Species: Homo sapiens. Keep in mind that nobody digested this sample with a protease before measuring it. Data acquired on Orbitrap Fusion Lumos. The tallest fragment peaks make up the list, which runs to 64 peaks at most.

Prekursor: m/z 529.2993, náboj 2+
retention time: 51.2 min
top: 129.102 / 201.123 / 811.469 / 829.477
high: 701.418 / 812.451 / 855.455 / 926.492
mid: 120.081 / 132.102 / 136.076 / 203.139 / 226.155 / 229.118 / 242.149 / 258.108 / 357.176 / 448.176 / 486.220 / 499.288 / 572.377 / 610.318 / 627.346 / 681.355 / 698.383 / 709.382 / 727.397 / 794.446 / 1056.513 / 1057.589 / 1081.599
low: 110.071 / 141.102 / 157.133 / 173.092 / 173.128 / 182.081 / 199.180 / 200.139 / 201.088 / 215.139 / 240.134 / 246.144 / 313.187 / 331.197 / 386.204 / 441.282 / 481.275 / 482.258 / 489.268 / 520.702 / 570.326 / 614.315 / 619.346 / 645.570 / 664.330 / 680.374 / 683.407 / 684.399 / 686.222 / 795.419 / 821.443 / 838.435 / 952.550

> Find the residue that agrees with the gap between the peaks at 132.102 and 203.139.
The match is alanine (A): gap 71.037, residue mass 71.037.

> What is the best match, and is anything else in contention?
DIQEKIQAL, probability 99%

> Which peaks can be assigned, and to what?
a2 = 201.123; y7 = 829.477; y7-H2O = 811.469; y6 = 701.418; y7-NH3 = 812.451; b7 = 855.455; b8 = 926.492; y2 = 203.139; b2 = 229.118; p = 1057.589; y1 = 132.102; b6 = 727.397; y5 = 572.377; int(IQEK) = 499.288; b3 = 357.176; b6-H2O = 709.382; b4 = 486.220; int(QE) = 258.108; int(IQ) = 242.149; y3-H2O = 313.187; y6-H2O = 683.407; b5 = 614.315; y3 = 331.197; int(KIQA) = 441.282; b7-NH3 = 838.435; y6-NH3 = 684.399; int(QEK) = 386.204

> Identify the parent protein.
Pericentriolar material 1 protein (PCM1, Q15154), residues 758 to 766.